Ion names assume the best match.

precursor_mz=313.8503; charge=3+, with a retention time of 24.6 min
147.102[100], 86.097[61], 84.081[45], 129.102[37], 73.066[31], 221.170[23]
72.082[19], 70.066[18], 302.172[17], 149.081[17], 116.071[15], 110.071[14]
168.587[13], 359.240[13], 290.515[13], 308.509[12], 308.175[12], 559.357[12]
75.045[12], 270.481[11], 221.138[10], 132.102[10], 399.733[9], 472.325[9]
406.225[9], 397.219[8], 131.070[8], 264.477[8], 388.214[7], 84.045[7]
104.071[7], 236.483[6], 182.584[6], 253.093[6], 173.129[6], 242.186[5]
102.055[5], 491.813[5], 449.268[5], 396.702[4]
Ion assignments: 132.10 = y1, 359.24 = y3, 472.33 = y4, 559.36 = y5, 406.23 = y7++, 397.22 = y7-H2O++, 182.58 = b3-NH3++, 308.18 = prec-NH3+++, 84.08 = immonium K-NH3, 86.10 = immonium L/I, 110.07 = immonium H, 308.51 = prec-NH3+++ isotope
Ranked matches:
#1 KDHSIRAL - high, 99%
Molecular formula: C40H70N14O12 | Calculated mass: 938.5298 Da | Intensity explained: 33% | Cleavages seen: 5 of 7 | Protein: CLIP-associating protein 1 (CLASP1, Q7Z460) | Neutral mass: 938.529 Da | Residues whose order the peaks leave open: D2-H3, R6-A7

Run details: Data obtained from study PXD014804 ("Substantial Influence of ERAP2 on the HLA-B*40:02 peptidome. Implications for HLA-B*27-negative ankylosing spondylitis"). Organism(s): Homo sapiens. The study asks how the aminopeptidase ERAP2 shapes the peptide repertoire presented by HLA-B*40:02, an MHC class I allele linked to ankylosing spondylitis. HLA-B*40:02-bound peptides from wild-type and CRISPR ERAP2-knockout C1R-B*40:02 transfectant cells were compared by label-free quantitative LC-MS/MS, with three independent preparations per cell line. The sample: strain: HMy2.C1R transfected with HLA-B*40:02; material: B lymphoblastoid cells; extract: HLA class I-bound peptides (W6/32 immunoaffinity, acid elution). The experiment did not involve protease digestion of the sample. Instrument: Q Exactive, HCD.